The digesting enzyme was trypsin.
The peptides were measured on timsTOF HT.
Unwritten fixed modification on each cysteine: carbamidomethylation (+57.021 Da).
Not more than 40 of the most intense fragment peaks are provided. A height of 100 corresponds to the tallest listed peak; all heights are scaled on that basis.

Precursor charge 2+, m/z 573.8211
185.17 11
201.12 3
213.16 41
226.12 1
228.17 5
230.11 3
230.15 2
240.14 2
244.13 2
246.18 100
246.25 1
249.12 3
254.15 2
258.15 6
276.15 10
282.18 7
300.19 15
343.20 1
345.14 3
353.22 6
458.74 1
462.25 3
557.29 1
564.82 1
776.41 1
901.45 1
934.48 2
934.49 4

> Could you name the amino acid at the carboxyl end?
Lysine [K].

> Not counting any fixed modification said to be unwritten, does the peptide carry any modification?
Yes - deamidation on N9.

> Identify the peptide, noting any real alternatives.
VLSAADKTN[Deamidated]VK (prob. 98%)

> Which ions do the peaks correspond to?
185.17 a2, 201.12 int LS, 213.16 b2, 228.17 y2-H2O, 230.15 int KT, 244.13 int DK, 246.18 y2, 282.18 b3-H2O, 300.19 b3, 343.20 b7++, 345.14 int SAAD, 353.22 b4-H2O, 458.74 y9-H2O++, 462.25 y4, 557.29 b6, 564.82 precursor-H2O++, 776.41 y7, 901.45 b9, 934.48 y9